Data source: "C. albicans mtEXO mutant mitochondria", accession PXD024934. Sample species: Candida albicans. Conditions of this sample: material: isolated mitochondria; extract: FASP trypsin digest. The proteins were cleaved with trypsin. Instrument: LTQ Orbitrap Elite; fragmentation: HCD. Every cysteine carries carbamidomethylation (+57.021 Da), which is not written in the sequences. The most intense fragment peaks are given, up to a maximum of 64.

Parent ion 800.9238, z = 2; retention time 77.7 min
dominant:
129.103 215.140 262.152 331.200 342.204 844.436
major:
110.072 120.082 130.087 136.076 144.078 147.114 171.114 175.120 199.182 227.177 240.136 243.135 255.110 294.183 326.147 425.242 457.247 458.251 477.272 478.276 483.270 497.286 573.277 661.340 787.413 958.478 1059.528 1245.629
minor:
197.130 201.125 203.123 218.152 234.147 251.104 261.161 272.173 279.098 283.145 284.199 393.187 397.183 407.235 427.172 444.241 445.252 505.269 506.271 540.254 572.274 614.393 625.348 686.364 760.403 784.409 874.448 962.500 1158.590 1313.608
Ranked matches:
1. EIISVTNPYTPNPR, probability 99%
Calculated monoisotopic mass: 1599.8257 Da
Intensity explained: 26%
Bond coverage: 9 of 13
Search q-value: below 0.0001
From protein: Png2p (PNG2, A0A1D8PHH2)
Stretches of unproven order: E1-I2, P8-T10, P11-N12
Fragment matches: 175.120 (y1), 272.173 (y2), 483.270 (y4), 844.436 (y7), 958.478 (y8), 1059.528 (y9), 1158.590 (y10), 1245.629 (y11), 243.135 (b2), 425.242 (b4-H2O), 215.140 (a2), 136.076 (imm(Y))